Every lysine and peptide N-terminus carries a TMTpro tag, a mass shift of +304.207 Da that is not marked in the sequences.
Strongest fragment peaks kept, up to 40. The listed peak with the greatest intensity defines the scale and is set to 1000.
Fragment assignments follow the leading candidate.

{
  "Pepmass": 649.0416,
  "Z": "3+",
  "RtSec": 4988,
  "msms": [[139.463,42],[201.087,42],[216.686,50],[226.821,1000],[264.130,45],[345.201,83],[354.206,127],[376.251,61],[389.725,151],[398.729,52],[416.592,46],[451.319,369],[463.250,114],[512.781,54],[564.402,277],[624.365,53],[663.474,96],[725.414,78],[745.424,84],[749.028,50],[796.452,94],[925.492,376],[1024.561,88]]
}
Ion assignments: 201.09 int. AE, 376.25 b1, 451.32 y1, 564.40 y2, 624.37 b3, 663.47 y3, 725.41 b4, 796.45 b5, 925.49 b6, 1024.56 b7
Peptide: AFTTAEVEEVLK
ID confidence: 0.99
Mods: only the fixed ones | Precursor error: -1.8 ppm | Intensity explained: 45% | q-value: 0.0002 | Organism: Bdellovibrio bacteriovorus | Precursor neutral mass: 1944.103 Da

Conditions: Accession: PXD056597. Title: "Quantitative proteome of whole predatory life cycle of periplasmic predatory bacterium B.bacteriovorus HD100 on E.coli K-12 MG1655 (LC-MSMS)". Sample source (organism): Bdellovibrio bacteriovorus HD100. Sample conditions: strain: HD100 and K-12 MG1655; material: cell pellet; genotype: wild type; medium: Ca/HEPES buffer. The digestion used trypsin. Analysis was carried out on Orbitrap Fusion Lumos.